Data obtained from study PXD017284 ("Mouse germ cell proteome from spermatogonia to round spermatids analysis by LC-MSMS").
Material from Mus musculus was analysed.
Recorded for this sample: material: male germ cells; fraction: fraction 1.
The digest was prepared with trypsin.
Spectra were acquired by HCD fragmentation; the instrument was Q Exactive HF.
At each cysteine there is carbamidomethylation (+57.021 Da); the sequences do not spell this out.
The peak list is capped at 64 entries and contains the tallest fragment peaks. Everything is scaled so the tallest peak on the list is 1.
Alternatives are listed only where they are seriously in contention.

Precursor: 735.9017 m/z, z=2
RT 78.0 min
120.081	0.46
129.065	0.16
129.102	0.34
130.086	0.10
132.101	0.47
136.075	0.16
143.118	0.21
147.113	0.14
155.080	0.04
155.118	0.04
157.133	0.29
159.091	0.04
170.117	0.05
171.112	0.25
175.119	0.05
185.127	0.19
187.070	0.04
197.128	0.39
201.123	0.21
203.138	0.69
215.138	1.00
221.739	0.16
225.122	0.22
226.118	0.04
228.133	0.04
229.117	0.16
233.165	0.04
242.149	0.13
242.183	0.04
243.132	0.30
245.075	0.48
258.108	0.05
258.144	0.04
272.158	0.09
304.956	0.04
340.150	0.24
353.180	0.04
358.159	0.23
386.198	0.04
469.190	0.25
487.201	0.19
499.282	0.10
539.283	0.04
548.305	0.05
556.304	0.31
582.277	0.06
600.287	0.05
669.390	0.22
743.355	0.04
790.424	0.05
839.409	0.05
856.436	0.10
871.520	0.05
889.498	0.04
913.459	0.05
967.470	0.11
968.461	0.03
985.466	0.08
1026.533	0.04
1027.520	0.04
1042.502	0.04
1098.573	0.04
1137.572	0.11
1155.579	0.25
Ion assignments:
m/z 132.10: y(1)
m/z 143.12: LG-CO internal
m/z 171.11: LG internal
m/z 185.13: y(2)-H2O
m/z 201.12: ID-CO internal
m/z 203.14: y(2)
m/z 215.14: a(2)
m/z 225.12: b(2)-H2O
m/z 229.12: ID internal
m/z 242.15: QL internal
m/z 242.18: LK internal
m/z 243.13: b(2)
m/z 245.08: DE internal
m/z 258.11: EQ internal
m/z 258.14: KE internal
m/z 340.15: b(3)-H2O
m/z 358.16: b(3)
m/z 469.19: b(4)-H2O
m/z 487.20: b(4)
m/z 499.28: LKEQ internal
m/z 582.28: b(5)-H2O
m/z 600.29: b(5)
m/z 839.41: b(7)-H2O
m/z 871.52: y(8)
m/z 967.47: b(8)-H2O
m/z 968.46: b(8)-NH3
m/z 1137.57: b(10)-H2O
m/z 1155.58: b(10)
Top hit: EIDELKEQLGLAL
How sure: 0.99
Modified residues: none
Precursor mass error: -6.0 ppm
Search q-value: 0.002
Protein: Uncharacterized protein (8030474K03Rik, Q8BZY1)
Location: 565-577
Neutral mass: 1469.789 Da
Specificity: one end was not made by the enzyme